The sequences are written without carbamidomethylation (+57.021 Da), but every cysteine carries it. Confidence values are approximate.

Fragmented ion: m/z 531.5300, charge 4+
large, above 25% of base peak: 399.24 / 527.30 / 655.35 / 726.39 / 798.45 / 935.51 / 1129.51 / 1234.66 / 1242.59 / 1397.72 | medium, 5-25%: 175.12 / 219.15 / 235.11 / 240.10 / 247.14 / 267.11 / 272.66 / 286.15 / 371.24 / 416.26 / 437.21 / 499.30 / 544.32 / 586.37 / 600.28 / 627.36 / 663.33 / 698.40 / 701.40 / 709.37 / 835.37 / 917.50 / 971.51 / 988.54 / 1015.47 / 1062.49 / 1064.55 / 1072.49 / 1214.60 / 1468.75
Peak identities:
y1: 175.12
y6: 586.37
y7: 701.40
y8: 798.45
y9: 935.51
y10: 1064.55
y12: 1234.66
y13: 1397.72
y14: 1468.75
b2: 286.15
b3: 399.24
b4: 527.30
b5: 655.35
b6: 726.39
y9-H2O: 917.50
b6-NH3: 709.37
a3: 371.24
a4: 499.30
a5: 627.36
a6: 698.40
AY internal: 235.11
EH internal: 267.11
GIEH internal: 437.21
Top hit: REIQQAYGIEHPDAGVALR
ID confidence: almost certain, 98%
Elemental formula: C92H147N29O29 | Precursor error: -0.5 ppm | Explained intensity: 71% | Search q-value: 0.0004 | Neutral mass: 2122.091 Da | Order not shown by the fragments: R1-E2, G8-I9, A14-L18

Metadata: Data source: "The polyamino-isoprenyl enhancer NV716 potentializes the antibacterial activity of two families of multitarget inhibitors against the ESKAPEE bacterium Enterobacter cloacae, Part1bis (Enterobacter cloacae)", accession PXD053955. Taxon: Enterobacter cloacae. The study tests whether the membrane-permeabilizing enhancer NV716 lets oxadiazolone (OX) and cyclipostin/cyclophostin (CyC) inhibitors act on Enterobacter cloacae. It identifies their protein targets by click-chemistry activity-based protein profiling. Cultures were treated with alkyne probes iBPyneOX or CyC32yne plus NV716, or DMSO plus NV716 as the control. Biotin-clicked proteins were enriched on streptavidin and compared by label-free quantification. The protease used was trypsin. Spectra were acquired on Q Exactive Plus. Charge deconvolution was applied to those fragments whose charge was readable.